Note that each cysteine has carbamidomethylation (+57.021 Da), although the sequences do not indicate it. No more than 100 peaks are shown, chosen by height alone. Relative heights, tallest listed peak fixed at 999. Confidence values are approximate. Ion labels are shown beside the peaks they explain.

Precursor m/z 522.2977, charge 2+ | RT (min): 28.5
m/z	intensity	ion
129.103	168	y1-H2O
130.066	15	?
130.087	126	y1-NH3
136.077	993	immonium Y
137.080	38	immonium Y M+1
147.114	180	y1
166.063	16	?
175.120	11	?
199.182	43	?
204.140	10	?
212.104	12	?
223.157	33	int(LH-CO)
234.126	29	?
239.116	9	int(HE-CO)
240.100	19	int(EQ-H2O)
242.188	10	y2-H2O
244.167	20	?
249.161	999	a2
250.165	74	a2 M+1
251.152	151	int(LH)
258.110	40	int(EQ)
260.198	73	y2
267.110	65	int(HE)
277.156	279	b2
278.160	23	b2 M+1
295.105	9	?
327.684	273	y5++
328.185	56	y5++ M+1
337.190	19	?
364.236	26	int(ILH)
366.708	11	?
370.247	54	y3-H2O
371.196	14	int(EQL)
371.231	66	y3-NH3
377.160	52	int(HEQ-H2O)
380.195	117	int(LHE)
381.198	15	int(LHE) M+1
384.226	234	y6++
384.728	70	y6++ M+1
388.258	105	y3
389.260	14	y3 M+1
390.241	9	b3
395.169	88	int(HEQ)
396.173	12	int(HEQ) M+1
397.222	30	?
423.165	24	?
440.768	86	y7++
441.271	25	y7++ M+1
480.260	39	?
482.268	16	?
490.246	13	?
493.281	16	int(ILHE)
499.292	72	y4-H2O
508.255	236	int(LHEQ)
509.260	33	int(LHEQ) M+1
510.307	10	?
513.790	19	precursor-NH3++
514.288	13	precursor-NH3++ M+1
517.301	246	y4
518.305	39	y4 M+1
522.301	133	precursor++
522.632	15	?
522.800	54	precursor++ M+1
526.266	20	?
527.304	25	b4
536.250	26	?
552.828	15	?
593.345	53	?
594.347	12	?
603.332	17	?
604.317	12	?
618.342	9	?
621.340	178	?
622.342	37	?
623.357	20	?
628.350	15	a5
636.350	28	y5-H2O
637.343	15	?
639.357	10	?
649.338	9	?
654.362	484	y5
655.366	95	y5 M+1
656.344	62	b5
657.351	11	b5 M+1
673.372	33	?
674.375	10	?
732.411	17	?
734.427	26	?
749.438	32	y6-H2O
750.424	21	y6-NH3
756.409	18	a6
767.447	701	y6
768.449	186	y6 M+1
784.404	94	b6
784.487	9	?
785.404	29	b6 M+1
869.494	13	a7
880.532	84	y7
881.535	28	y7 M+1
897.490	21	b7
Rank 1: YILHEQLK
Estimated probability: 0.99
Close rivals: -
Modified residues: none | Explained intensity: 90% | Bond coverage: 7 of 7 | From protein: Lon protease homolog, mitochondrial (LOC113493795, A0A7E5VH18) | Position in protein: 398-405 | Taxon: Trichoplusia ni | Observed mass: 1042.581 Da | Order not shown by the fragments: none

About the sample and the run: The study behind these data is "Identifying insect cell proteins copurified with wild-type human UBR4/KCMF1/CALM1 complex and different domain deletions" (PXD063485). Sample source (organism): Trichoplusia ni. Recorded for this sample: strain: High Five cells; material: purified recombinant human UBR4/KCMF1/CALM1 complex with copurified insect proteins; extract: HisTrap affinity and size-exclusion purification. For digestion, trypsin was used. The mass spectrometer used was Orbitrap Exploris 480, with HCD as the fragmentation method.